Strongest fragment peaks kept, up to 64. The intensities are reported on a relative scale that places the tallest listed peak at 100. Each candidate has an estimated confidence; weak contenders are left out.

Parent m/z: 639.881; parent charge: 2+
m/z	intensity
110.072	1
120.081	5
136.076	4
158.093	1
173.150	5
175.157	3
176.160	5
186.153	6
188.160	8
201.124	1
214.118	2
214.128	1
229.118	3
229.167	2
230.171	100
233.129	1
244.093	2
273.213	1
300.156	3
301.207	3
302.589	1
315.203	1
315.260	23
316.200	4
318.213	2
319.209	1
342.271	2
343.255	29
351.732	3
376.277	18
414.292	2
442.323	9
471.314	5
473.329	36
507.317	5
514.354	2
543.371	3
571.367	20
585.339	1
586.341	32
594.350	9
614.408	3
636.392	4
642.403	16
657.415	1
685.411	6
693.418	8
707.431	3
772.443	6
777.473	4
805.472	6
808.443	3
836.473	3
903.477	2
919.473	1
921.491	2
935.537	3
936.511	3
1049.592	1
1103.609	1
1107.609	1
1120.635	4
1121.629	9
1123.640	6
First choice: [TMT6plex]-LQDVSMK[TMT6plex]
Confidence in the match: secure
Mods: a TMT 6/10/11-plex tag on the N-terminus and a TMT 6/10/11-plex tag on K7; Calculated monoisotopic mass: 1277.7419 Da; Intensity explained: 54%; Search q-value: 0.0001; Protein: Dystrophin (Dmd, P11531); Observed mass: 1277.747 Da
Marked peaks:
intact tag 230.171
a1 315.260
b1 343.255
y1 376.277
b2 471.314
y2 507.317
b3 586.341
y3 594.350
a4 657.415
b4 685.411
y4 693.418
b5 772.443
y5 808.443
b6 903.477
y6-NH3 919.473
y6 936.511

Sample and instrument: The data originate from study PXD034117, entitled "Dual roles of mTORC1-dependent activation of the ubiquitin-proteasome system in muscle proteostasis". Taxonomy: Mus musculus. Protease: trypsin. Data acquired on Q Exactive HF.